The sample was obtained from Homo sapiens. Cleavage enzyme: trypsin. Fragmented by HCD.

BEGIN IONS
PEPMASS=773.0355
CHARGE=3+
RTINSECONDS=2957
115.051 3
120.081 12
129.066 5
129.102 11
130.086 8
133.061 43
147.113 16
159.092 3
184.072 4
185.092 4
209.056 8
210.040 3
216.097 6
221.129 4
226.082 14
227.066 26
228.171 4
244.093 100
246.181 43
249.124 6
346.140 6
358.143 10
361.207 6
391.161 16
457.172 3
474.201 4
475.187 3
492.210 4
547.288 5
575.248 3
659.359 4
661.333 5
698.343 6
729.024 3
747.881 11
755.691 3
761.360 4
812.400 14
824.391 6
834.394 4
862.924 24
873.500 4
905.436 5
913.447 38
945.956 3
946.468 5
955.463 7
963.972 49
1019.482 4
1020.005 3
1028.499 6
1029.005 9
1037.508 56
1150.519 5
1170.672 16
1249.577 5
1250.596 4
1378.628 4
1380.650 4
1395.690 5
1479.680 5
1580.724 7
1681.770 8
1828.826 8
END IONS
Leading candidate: DQFTTTEVNMARVYNWDVK [very high]
Molecular formula: C102H153N27O33S
Mass error: +0.1 ppm
Bonds covered: 13 of 18
Species: Homo sapiens
Precursor neutral mass: 2316.085 Da
Stretches of unproven order: D1-Q2, N9-V13
Labelled peaks: [(147.113, "y1"), (246.181, "y2"), (361.207, "y3"), (547.288, "y4"), (661.333, "y5"), (824.391, "y6"), (1395.690, "y11"), (698.343, "y11++"), (747.881, "y12++"), (812.400, "y13++"), (862.924, "y14++"), (913.447, "y15++"), (963.972, "y16++"), (1037.508, "y17++"), (244.093, "b2"), (391.161, "b3"), (492.210, "b4"), (129.102, "y1-H2O"), (130.086, "y1-NH3"), (228.171, "y2-H2O"), (955.463, "y16-NH3++"), (1028.499, "y17-H2O++"), (226.082, "b2-H2O"), (227.066, "b2-NH3"), (474.201, "b4-H2O"), (475.187, "b4-NH3"), (575.248, "b5-H2O"), (216.097, "a2"), (221.129, "internal FT-CO"), (249.124, "internal FT"), (120.081, "Imm-F"), (159.092, "Imm-W"), (1029.005, "y17-H2O++ isotope")]